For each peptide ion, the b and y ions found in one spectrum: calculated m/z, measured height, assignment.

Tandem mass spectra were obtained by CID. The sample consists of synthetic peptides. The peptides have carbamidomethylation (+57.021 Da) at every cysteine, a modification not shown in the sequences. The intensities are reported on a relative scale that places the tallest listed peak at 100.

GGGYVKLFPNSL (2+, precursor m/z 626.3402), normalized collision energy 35
219.134   2 [y2]
335.135   3 [b4]
411.729   9 [b8 2+]
430.230   68 [y4]
434.203   10 [b5]
517.277   4 [b10 2+]
540.808   2 [y9 2+]
560.793   37 [b11 2+]
562.298   7 [b6]
569.319   3 [y10 2+]
577.298   33 [y5]
597.830   11 [y11 2+]
675.382   36 [b7]
690.382   5 [y6]
818.477   17 [y7]
822.451   100 [b8]
917.545   10 [y8]
919.504   3 [b9]
1033.547   8 [b10]

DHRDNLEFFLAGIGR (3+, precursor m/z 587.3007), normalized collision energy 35
232.140   4 [y2]
253.093   1 [b2]
293.687   2 [y6 2+]
319.636   2 [b5 2+]
345.224   8 [y3]
367.221   5 [y7 2+]
376.178   7 [b6 2+]
402.246   62 [y4]
409.194   1 [b3]
440.756   30 [y8 2+]
473.283   67 [y5]
505.277   3 [y9 2+]
514.233   65 [b8 2+]
524.221   2 [b4]
561.819   5 [y10 2+]
638.264   2 [b5]
644.309   100 [b10 2+]
679.828   62 [b11 2+]
708.339   21 [b12 2+]
733.436   19 [y7]
751.348   6 [b6]
754.404   3 [y13 2+]
764.881   13 [b13 2+]
793.392   4 [b14 2+]
880.504   19 [y8]
1009.547   2 [y9]
1027.459   5 [b8]
1174.528   2 [b9]

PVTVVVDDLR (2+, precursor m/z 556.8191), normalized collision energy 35
175.119   2 [y1]
197.128   14 [b2]
288.203   47 [y2]
298.176   17 [b3]
397.245   20 [b4]
403.230   8 [y3]
458.759   2 [y8 2+]
496.313   23 [b5]
508.293   1 [y9 2+]
518.257   20 [y4]
595.381   11 [b6]
617.325   51 [y5]
710.408   6 [b7]
716.394   65 [y6]
815.462   27 [y7]
825.435   34 [b8]
916.510   100 [y8]
938.519   1 [b9]
1015.578   4 [y9]

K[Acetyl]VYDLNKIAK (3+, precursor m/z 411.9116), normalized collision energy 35
147.113   3 [y1]
218.150   2 [y2]
270.181   15 [b2]
287.190   3 [y5 2+]
331.234   7 [y3]
343.732   58 [y6 2+]
401.245   7 [y7 2+]
433.245   3 [b3]
452.250   2 [b7 2+]
459.329   5 [y4]
482.777   100 [y8 2+]
508.792   4 [b8 2+]
532.311   26 [y9 2+]
544.311   2 [b9 2+]
548.271   29 [b4]
573.372   7 [y5]
661.356   4 [b5]
686.456   4 [y6]
775.398   2 [b6]
801.483   2 [y7]
903.493   3 [b7]